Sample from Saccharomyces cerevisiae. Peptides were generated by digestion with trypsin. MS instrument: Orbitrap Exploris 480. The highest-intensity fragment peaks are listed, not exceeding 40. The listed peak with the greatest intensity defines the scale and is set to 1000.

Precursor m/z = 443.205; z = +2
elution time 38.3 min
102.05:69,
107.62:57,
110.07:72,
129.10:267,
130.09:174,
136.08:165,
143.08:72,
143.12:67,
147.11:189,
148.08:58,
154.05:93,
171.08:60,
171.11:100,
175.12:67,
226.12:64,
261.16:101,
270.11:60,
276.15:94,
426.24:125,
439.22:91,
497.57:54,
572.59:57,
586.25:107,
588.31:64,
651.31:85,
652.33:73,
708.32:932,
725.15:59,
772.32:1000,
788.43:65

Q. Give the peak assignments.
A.
mz,ion
147.11,y1 +K
276.15,y2 +E
439.22,y3 +Y
586.25,y4 +M[+15.9949]
772.32,y6 +GE
171.11,b2 +IG
129.10,y1-18
130.09,y1-17
708.32,y6-64
143.12,a2
102.05,imm E
136.08,imm Y

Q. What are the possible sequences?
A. IGEM[+15.9949]YEK
How sure: 99%
Other contenders: none found

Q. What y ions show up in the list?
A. y1, y2, y3, y4 and y6.